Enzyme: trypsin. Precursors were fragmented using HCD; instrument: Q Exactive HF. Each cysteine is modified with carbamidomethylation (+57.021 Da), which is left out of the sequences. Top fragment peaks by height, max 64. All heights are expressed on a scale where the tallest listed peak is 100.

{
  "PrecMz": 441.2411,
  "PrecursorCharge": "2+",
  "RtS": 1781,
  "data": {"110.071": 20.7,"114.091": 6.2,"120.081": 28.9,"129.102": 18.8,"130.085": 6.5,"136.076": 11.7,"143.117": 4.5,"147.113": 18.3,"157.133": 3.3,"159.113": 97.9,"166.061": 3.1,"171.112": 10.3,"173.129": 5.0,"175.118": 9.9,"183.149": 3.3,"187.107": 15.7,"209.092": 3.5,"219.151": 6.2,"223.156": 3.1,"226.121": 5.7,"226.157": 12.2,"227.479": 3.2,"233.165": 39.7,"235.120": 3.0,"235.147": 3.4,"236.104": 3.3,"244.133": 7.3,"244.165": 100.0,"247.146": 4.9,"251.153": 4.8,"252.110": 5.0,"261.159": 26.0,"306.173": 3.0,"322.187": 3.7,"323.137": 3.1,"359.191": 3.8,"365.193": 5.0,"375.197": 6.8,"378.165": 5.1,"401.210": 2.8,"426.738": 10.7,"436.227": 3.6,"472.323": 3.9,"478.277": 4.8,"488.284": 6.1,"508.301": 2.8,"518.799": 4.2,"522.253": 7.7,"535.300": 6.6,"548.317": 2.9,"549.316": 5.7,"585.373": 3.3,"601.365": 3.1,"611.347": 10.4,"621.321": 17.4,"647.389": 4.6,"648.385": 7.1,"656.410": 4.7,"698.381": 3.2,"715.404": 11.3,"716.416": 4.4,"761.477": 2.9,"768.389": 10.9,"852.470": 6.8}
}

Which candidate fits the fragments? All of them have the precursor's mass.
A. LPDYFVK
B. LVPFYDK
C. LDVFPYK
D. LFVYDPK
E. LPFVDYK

D - LFVYDPK. Number of matched b and y ions: 2 for A, 2 for B, 2 for C, 7 for D and 2 for E.

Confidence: 99%
Fragment matches:
  147.113 y1+
  244.165 y2+
  359.191 y3+
  522.253 y4+
  621.321 y5+
  768.389 y6+
  261.159 b2+
  129.102 y1-H2O+
  130.085 y1-NH3+
  233.165 a2+
  378.165 internal VYD
  120.081 imm F
  136.076 imm Y